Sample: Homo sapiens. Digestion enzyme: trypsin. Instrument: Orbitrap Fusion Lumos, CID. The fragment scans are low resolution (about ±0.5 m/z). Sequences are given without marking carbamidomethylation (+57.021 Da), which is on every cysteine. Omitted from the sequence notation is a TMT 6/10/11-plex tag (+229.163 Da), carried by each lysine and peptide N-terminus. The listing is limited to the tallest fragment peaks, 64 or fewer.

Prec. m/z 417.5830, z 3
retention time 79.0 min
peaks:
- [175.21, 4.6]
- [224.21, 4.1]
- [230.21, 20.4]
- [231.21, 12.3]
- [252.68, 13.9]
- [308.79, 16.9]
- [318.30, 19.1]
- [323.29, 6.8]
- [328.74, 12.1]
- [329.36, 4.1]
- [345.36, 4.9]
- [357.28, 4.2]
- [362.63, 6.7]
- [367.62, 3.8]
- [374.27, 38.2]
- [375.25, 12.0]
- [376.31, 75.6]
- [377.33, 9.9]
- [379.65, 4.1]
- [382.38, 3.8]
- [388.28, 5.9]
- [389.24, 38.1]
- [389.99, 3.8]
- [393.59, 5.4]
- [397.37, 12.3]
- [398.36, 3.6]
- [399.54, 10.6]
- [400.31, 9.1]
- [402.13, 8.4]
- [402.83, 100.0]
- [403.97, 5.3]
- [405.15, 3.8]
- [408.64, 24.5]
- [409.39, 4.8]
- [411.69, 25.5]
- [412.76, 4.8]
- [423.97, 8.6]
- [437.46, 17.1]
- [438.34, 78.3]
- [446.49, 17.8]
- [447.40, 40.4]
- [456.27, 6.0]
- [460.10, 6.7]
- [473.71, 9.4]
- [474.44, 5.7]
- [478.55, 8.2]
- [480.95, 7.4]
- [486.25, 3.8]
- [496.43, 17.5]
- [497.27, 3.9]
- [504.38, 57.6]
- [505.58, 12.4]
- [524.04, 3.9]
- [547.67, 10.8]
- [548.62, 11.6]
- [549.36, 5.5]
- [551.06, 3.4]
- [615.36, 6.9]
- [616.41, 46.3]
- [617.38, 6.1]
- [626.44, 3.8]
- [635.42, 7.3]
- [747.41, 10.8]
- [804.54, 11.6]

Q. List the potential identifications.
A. IICMGAK [very high]

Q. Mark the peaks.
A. 224.21 y2++ | 252.68 y3++ | 318.30 y4++ | 374.27 b4++ | 376.31 y1 | 377.33 y1 iso1 | 402.83 b5++ | 411.69 p-H2O+++ | 438.34 b6++ or b2-H2O | 447.40 y2 | 504.38 y3 | 505.58 y3 iso1 | 616.41 b3 | 617.38 b3 iso1 | 635.42 y4 | 747.41 b4 | 804.54 b5

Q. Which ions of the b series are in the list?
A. b3, b4 and b5.